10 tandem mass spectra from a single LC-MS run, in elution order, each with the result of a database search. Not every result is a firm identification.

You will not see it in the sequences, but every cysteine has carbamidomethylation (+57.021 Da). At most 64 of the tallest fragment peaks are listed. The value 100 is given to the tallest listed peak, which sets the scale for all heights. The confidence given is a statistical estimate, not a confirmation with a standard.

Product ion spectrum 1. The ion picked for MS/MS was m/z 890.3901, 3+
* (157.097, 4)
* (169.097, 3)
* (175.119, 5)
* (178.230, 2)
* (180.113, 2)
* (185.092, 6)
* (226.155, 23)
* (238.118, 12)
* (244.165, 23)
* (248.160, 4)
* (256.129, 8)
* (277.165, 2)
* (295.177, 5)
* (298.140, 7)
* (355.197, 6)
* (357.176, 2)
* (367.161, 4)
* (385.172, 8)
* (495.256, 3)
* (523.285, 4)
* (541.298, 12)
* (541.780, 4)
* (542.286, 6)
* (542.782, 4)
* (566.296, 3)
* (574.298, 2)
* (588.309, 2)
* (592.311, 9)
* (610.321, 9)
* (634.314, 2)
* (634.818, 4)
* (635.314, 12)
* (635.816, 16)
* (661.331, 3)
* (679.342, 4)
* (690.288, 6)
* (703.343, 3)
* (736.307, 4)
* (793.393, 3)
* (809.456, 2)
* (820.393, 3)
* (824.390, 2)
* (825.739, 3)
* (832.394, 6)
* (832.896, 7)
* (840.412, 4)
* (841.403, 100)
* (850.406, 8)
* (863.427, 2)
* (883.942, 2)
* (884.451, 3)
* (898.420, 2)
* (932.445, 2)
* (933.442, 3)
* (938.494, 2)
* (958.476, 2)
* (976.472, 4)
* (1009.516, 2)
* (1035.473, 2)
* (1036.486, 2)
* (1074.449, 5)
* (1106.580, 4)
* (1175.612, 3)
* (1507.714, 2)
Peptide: FCTLLGGTT(ph)ADAMCPILEFEADR with an M+1 precursor, 25% / PASVSENHDAGPDGDKREDDAESGGR with an M+1 precursor, 10% / FCTLLGGT(ph)TADAMCPILEFEADR with an M+1 precursor, 10%
Annotation, taking the likeliest candidate:
175.12 → y1
635.31 → b5
850.41 → b8
832.39 → b8-18
933.44 → b9-98

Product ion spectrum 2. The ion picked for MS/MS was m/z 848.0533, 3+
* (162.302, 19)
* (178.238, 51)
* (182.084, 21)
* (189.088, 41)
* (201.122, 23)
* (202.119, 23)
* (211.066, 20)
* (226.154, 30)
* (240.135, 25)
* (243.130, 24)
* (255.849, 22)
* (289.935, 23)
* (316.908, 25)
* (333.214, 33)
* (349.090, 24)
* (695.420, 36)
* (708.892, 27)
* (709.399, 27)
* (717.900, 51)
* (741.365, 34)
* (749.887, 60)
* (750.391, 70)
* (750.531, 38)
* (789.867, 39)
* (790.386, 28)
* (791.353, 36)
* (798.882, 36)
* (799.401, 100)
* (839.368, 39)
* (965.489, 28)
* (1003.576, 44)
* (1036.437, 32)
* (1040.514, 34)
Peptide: STPSHGSVSSLNSTGS(ph)LS(ph)PKHSVK with an M+1 precursor, 15% / STPSHGSVSSLNS(ph)TGSLS(ph)PKHSVK with an M+1 precursor, 15% / STPSHGSVSSLNST(ph)GSLS(ph)PKHSVK with an M+1 precursor, 10%
The peaks do not settle the modification site.
Annotation, taking the likeliest candidate:
333.21 → y3
695.42 → y6
189.09 → b2
1040.51 → b11
1036.44 → b20^2+

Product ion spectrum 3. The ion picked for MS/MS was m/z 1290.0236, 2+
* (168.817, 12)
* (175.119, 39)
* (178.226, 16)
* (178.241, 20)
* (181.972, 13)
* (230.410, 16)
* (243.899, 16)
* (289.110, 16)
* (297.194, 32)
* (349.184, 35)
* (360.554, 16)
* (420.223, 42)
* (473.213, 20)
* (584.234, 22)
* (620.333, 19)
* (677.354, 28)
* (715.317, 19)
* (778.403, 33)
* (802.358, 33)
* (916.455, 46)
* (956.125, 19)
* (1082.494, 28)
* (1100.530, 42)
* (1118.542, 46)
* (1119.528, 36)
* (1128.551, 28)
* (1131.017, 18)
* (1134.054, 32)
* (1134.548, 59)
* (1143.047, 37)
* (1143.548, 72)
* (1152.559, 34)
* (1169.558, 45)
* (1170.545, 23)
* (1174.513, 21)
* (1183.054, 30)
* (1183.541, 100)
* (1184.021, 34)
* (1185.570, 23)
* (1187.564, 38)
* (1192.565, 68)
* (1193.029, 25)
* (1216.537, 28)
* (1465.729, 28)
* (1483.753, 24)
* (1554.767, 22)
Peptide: SNSTET(ph)LSPAKS(ph)PS(ph)SSTGSIASSR, 50% / SNST(ph)ETLSPAKS(ph)PS(ph)SSTGSIASSR, 35%
The peaks do not settle the modification site.
Annotation, taking the likeliest candidate:
175.12 → y1
349.18 → y3
420.22 → y4
620.33 → y6
677.35 → y7
778.40 → y8
1216.54 → y12
289.11 → b3
1118.54 → y12-98
715.32 → b7-98
802.36 → b8-98
297.19 → int. PAK

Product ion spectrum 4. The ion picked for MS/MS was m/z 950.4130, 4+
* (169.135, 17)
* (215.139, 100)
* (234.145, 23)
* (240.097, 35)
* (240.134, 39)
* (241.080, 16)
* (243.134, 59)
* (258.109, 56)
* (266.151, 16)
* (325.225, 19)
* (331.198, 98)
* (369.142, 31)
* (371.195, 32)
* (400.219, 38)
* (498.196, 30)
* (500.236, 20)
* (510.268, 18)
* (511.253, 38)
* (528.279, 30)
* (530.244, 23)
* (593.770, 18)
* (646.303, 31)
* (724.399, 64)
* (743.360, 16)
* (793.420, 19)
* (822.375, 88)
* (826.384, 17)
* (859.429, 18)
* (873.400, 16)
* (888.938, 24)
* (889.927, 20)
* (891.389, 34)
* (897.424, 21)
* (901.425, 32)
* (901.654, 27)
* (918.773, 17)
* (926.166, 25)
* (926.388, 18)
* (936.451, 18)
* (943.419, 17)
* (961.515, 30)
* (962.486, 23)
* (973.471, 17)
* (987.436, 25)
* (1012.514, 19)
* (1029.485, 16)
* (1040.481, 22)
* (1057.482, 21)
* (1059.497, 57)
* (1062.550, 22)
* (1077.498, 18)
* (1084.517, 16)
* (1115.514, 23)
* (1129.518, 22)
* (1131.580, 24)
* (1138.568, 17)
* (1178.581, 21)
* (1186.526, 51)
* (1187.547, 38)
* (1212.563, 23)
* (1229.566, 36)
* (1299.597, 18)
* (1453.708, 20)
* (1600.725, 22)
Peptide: LEQEQEGEKDIATEKPGS(ph)PVKST(ph)PAS(ph)PVQS(ph)PSK, 50% / LEQEQEGEKDIATEKPGS(ph)PVKS(ph)TPAS(ph)PVQS(ph)PSK, 25%
The peaks do not settle the modification site.
Annotation, taking the likeliest candidate:
234.15 → y2
331.20 → y3
498.20 → y4
822.38 → y7
243.13 → b2
371.20 → b3
500.24 → b4
1186.53 → b10
593.77 → b10^2+
1299.60 → b11
1600.73 → b14
1187.55 → b21^2+
400.22 → y4-98
528.28 → y5-98
724.40 → y7-98
891.39 → y8-98
1059.50 → y10-98
530.24 → y10-98^2+
826.38 → y15-98^2+
926.39 → b8-17
1138.57 → b21-98^2+
215.14 → a2
240.10 → int. EQ-18
258.11 → int. EQ
325.23 → int. PVK

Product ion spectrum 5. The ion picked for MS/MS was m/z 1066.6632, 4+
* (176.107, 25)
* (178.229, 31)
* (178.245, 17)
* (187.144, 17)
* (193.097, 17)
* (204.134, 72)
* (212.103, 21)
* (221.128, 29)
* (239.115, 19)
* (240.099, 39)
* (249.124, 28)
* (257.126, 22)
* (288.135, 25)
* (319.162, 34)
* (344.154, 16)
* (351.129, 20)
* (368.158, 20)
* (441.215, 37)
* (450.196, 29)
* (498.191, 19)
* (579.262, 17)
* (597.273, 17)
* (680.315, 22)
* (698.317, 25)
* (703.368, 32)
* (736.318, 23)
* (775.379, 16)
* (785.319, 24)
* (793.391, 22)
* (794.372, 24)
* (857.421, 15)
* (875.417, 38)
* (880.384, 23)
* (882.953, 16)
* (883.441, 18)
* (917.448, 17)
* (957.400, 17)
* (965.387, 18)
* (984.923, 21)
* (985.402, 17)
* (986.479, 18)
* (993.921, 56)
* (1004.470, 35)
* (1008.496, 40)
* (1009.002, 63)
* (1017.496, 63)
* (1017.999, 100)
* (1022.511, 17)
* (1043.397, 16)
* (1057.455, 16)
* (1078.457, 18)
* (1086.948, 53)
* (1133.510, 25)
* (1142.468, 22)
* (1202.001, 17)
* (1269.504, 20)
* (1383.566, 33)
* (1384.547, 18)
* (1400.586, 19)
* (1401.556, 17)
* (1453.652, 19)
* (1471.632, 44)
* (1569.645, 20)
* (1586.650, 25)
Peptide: FTGYQTIQQQS(ph)SSETEGEGGNTADAS(ph)S(ph)EEEGDRVEDGK, 10% / FTGYQTIQQQSS(ph)SETEGEGGNTADAS(ph)S(ph)EEEGDRVEDGK, 10% / FTGYQTIQQQSSS(ph)ETEGEGGNTADAS(ph)S(ph)EEEGDRVEDGK, 10% / FTGYQTIQQQSSSET(ph)EGEGGNTADAS(ph)S(ph)EEEGDRVEDGK, 5%
The peaks do not settle the modification site.
Annotation, taking the likeliest candidate:
204.13 → y2
319.16 → y3
703.37 → y6
875.42 → y8
1004.47 → y9
1133.51 → y10
249.12 → b2
597.27 → b5
698.32 → b6
857.42 → y8-18
785.32 → y14-98^2+
288.14 → b3-18
579.26 → b5-18
680.32 → b6-18
793.39 → b7-18
794.37 → b7-17
221.13 → a2
450.20 → int. TGYQ

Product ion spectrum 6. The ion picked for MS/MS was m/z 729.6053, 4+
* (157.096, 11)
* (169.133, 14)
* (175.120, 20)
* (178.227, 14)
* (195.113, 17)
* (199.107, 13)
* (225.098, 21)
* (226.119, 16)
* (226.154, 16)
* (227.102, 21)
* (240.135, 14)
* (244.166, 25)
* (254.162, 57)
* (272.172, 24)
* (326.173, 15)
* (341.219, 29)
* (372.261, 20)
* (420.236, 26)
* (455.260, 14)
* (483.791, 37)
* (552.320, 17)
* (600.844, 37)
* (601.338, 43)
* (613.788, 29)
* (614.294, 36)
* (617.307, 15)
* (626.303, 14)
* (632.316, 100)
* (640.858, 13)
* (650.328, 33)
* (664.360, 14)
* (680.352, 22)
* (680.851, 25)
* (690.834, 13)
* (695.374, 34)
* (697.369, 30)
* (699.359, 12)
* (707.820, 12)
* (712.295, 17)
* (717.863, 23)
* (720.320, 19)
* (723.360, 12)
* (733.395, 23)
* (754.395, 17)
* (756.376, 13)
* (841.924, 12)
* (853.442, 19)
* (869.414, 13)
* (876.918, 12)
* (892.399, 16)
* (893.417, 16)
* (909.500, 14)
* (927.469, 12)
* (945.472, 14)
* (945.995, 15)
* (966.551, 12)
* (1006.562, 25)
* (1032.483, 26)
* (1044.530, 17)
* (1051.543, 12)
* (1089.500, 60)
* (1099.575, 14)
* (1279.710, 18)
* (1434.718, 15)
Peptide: S(ph)KGSLEITESQSADAEPPPPPKPDLSR with an M+2 precursor, 30% / SKGS(ph)LEITESQSADAEPPPPPKPDLSR with an M+2 precursor, 10% / SKGSLEITESQS(ph)ADAEPPPPPKPDLSR with an M+2 precursor, 5% / SKGSLEIT(ph)ESQSADAEPPPPPKPDLSR with an M+2 precursor, 5%
The peaks do not settle the modification site.
Annotation, taking the likeliest candidate:
175.12 → y1
909.50 → y8
455.26 → y8^2+
1006.56 → y9
552.32 → y10^2+
600.84 → y11^2+
927.47 → b9-98

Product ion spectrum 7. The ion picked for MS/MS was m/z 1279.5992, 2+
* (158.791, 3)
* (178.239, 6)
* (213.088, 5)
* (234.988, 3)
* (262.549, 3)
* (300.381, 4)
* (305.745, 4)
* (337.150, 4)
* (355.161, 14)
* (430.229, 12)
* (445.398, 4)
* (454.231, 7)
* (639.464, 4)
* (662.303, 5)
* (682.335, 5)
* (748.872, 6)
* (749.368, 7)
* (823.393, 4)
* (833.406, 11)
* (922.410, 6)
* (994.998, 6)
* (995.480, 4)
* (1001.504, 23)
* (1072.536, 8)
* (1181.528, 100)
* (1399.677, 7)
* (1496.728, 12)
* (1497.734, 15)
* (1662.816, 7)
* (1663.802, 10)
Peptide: AAETVPDLPS(ph)PPTEAPAPASNTSTR with an M+1 precursor, 75% / AAET(ph)VPDLPSPPTEAPAPASNTSTR with an M+1 precursor, 15%
The peaks do not settle the modification site.
Annotation, taking the likeliest candidate:
833.41 → y8
1001.50 → y10
1072.54 → y11
1399.68 → y14
1496.73 → y15
748.87 → y15^2+
1662.82 → y17-98
355.16 → b4-18
454.23 → b5-18
749.37 → y15^2+ M+1
1497.73 → y15 M+1

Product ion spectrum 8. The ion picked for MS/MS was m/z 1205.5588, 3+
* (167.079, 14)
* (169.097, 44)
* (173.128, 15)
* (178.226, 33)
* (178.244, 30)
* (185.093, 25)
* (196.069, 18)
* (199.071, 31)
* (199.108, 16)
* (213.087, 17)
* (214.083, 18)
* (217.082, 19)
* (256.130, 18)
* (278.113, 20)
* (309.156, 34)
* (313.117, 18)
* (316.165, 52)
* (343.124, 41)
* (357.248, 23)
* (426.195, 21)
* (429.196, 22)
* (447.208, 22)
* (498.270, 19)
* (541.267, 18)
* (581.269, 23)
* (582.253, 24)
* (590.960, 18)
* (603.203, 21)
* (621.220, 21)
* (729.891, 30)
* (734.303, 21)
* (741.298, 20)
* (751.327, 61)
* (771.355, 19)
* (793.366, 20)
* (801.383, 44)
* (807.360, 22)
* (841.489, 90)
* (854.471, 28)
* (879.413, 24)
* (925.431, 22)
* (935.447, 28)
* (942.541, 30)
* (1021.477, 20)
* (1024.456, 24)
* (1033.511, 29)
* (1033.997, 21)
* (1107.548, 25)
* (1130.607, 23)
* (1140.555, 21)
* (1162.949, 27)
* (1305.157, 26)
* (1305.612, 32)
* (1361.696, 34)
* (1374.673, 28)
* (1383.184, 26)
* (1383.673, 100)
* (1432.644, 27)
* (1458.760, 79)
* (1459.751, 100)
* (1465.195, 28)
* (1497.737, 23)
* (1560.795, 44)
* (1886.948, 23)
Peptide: SGSEYNLPAFMSLYS(ph)PTETPSGSSTTPSSGRPLK with an M+1 precursor, 45% / SGSEYNLPAFMS(ph)LYSPTETPSGSSTTPSSGRPLK with an M+1 precursor, 10%
The peaks do not settle the modification site.
Annotation, taking the likeliest candidate:
357.25 → y3
841.49 → y8
942.54 → y9
1130.61 → y11
1361.70 → y14
1458.76 → y15
729.89 → y15^2+
1886.95 → y19
751.33 → b7
935.45 → y19-17^2+
1383.18 → y27-98^2+
214.08 → b3-18
343.12 → b4-18
621.22 → b6-17
734.30 → b7-17
316.17 → int. PAF
429.20 → int. PTET
447.21 → int. PAFM
1459.75 → y15 M+1

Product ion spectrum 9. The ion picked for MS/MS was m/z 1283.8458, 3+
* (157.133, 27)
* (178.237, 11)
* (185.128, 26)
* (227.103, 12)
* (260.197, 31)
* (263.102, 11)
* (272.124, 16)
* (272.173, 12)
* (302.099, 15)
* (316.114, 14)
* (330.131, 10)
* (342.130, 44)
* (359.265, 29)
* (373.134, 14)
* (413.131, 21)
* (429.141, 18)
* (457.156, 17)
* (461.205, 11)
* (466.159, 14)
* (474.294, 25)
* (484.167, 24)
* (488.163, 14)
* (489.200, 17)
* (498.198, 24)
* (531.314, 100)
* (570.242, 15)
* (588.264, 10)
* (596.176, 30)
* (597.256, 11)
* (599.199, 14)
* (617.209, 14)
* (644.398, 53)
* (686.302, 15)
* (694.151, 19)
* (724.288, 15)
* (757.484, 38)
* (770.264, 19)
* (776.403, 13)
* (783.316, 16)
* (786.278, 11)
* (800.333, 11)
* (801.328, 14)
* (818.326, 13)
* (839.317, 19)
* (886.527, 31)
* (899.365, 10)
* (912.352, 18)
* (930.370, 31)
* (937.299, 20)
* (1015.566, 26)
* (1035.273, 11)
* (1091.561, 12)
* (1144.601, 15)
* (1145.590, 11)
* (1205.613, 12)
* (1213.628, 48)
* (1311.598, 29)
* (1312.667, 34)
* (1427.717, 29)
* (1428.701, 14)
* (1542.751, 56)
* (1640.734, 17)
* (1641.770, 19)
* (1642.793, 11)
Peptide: ALENGEADEPS(ph)FS(ph)DPEDFVDDVS(ph)EEELLGDVLK, 80%
Annotation:
260.20 → y2
359.27 → y3
474.29 → y4
531.31 → y5
644.40 → y6
757.48 → y7
886.53 → y8
1015.57 → y9
1144.60 → y10
1311.60 → y11
1640.73 → y14
185.13 → b2
800.33 → b8
1213.63 → y11-98
1427.72 → y13-98
1542.75 → y14-98
597.26 → b6-17
783.32 → b8-17
912.35 → b9-17
157.13 → a2
227.10 → int. EP
263.10 → int. DF
272.12 → int. GDV
316.11 → int. EAD
330.13 → int. VDD
342.13 → int. DEP
373.13 → int. GEAD
457.16 → int. DPED
489.20 → int. PEDF
588.26 → int. PEDFV
694.15 → int. PS(ph)FS(ph)D

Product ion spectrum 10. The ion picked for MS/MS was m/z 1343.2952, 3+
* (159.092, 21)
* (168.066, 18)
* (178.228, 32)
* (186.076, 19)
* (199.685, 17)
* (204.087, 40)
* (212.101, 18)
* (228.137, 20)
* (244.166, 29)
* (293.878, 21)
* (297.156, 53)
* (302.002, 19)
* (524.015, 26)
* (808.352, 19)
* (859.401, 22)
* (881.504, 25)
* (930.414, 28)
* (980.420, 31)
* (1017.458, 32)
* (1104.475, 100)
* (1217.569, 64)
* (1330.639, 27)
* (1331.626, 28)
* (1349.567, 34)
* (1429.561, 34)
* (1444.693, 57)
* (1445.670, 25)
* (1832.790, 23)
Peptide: TESIEEHAT(ph)PNSAPAQWPGVSSLINLLSSAQDEDQPK with an M+1 precursor, 25% / TES(ph)IEEHATPNSAPAQWPGVSSLINLLSSAQDEDQPK with an M+1 precursor, 15% / T(ph)ESIEEHATPNSAPAQWPGVSSLINLLSSAQDEDQPK with an M+1 precursor, 15%
The peaks do not settle the modification site.
Annotation, taking the likeliest candidate:
244.17 → y2
930.41 → y8
1017.46 → y9
1104.48 → y10
1217.57 → y11
1330.64 → y12
1444.69 → y13
808.35 → b7-18
980.42 → b9-98
1429.56 → b13-18
212.10 → int. PN
228.14 → int. IN
297.16 → int. PAQ
159.09 → W immonium

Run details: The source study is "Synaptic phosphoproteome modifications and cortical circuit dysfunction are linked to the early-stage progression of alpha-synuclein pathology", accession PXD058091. This sample is of Mus musculus origin. The sample: strain: C57; material: sensorimotor cortex homogenate; treatment: monomeric alpha-synuclein (control); time: 3 months post-injection; extract: phosphopeptide enrichment (PolyMAC). Enzyme used for proteolysis: trypsin. Fragmentation was carried out by HCD, with Orbitrap Fusion Lumos as the instrument.